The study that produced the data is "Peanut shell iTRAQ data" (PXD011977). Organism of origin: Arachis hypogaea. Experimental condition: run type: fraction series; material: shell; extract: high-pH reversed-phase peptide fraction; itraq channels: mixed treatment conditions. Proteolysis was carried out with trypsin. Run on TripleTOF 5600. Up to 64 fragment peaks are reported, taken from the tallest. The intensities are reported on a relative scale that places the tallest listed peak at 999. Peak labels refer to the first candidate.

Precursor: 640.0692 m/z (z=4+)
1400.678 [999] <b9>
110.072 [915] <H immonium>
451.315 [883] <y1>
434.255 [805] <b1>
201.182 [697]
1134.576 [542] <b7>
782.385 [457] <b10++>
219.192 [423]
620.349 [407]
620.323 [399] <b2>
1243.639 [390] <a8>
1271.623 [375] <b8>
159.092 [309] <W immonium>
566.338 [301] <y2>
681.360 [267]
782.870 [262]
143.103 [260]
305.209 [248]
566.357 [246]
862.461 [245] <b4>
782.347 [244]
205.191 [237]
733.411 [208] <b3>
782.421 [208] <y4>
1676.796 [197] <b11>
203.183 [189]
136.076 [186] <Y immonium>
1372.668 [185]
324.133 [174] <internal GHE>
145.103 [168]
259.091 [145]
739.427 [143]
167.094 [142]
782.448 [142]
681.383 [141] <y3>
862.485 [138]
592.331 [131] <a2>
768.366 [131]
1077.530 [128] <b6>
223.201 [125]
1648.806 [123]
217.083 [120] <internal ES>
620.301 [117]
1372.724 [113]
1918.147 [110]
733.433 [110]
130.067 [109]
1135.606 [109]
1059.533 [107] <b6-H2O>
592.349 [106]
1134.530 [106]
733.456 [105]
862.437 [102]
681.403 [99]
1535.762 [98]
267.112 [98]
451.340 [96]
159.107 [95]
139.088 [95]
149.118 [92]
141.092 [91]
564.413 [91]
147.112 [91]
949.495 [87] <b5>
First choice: (+304.21)-EWLESQGHEYIVTDDK(+304.21) (99%)
Modified residues: an iTRAQ 8-plex tag on the N-terminus and an iTRAQ 8-plex tag on K16
Formula: C100[13C]14H173N27[15N]2O37
Backbone bonds with an ion: 15 of 15
Order not fixed by the main ion series: none